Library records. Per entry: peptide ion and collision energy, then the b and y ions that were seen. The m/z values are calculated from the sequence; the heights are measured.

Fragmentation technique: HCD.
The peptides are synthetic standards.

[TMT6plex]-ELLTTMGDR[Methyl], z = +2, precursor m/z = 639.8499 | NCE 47
189.135 1000 "y1"
304.162 30 "y2"
359.213 860 "b1"
361.183 50 "y3"
472.297 520 "b2"
492.223 60 "y4"
585.381 230 "b3"
593.271 50 "y5"
686.429 110 "b4"
694.319 40 "y6"
787.476 40 "b5"
807.403 30 "y7"
920.487 40 "y8"

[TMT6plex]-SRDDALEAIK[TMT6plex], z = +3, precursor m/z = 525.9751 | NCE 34
237.155 20 "b2 2+"
245.184 20 "y2 2+"
294.669 120 "b3 2+"
352.182 1000 "b4 2+"
376.276 390 "y1"
387.701 160 "b5 2+"
444.243 140 "b6 2+"
489.360 280 "y2"
508.764 560 "b7 2+"
544.283 340 "b8 2+"
560.397 420 "y3"
600.825 80 "b9 2+"
689.440 210 "y4"
703.357 20 "b4"
802.524 80 "y5"
873.561 270 "y6"
887.478 20 "b6"
988.588 20 "y7"
1016.521 40 "b7"
1087.558 50 "b8"
1200.642 20 "b9"

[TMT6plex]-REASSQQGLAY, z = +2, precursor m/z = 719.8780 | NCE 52
182.081 1000 "y1"
253.118 180 "y2"
380.711 140 "b5 2+"
386.271 430 "b1"
444.740 510 "b6 2+"
508.770 170 "b7 2+"
515.314 120 "b2"
537.281 60 "b8 2+"
586.351 160 "b3"
673.383 150 "b4"
760.415 640 "b5"
888.474 590 "b6"
1016.532 130 "b7"
1073.554 80 "b8"

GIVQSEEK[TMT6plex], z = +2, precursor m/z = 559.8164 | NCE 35
171.113 260 "b2"
270.181 170 "b3"
376.276 450 "y1"
425.229 70 "y5 2+"
505.318 350 "y2"
634.361 300 "y3"
721.393 1000 "y4"
849.452 260 "y5"
948.520 70 "y6"